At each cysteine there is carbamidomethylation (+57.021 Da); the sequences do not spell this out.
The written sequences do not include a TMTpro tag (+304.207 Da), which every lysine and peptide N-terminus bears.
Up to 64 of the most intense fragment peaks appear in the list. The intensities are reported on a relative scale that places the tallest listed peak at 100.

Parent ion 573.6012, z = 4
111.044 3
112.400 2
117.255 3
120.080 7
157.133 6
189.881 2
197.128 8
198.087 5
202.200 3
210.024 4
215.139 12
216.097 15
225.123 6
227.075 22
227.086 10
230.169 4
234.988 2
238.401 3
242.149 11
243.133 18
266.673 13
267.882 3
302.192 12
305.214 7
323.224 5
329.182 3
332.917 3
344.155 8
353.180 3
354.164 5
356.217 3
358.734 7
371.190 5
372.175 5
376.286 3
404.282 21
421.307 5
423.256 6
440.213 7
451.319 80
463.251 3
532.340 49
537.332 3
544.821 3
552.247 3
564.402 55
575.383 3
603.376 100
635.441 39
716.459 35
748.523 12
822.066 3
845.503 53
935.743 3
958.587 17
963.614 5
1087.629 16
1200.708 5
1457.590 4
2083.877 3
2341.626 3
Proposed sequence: VQALEIELQSQLALK
ID confidence: 0.99
Mods: only the fixed ones; Elemental formula: C91[13C]14H181N21[15N]4O30; Bonds covered: 13 of 14; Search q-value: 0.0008; Protein match: Keratin, type I cytoskeletal 10 (KRT10, P13645); Measured neutral mass: 2290.376 Da; Peptide ends: one end was not made by the enzyme; Stretches of unproven order: S10-Q11
Peak identities: 603.376 b3, 451.319 y1, 564.402 y2, 845.503 b5, 532.340 b2, 635.441 y3, 716.459 b4, 404.282 b1, 243.133 int LE, 958.587 b6, 1087.629 b7, 216.097 int QS, 215.139 int LE-CO, 748.523 y4, 242.149 int LQ, 344.155 int QSQ, 305.214 tag ion, 225.123 int LE-H2O, 1200.708 b8, 198.087 int QS-H2O, 371.190 int ELQ, 963.614 y6, 372.175 int EIE, 354.164 int EIE-H2O, 575.383 a3, 376.286 a1, 356.217 int LEI, 537.332 y7-H2O++, 329.182 int LQS, 353.180 int ELQ-H2O

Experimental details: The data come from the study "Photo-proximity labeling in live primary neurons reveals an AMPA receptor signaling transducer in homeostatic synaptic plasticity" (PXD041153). This sample is of Rattus norvegicus origin. The sample: material: primary neurons. The digesting enzyme was trypsin. Instrument for these spectra: Orbitrap Exploris 480. Fragment peaks have been charge-reduced to 1+ wherever their charge could be determined.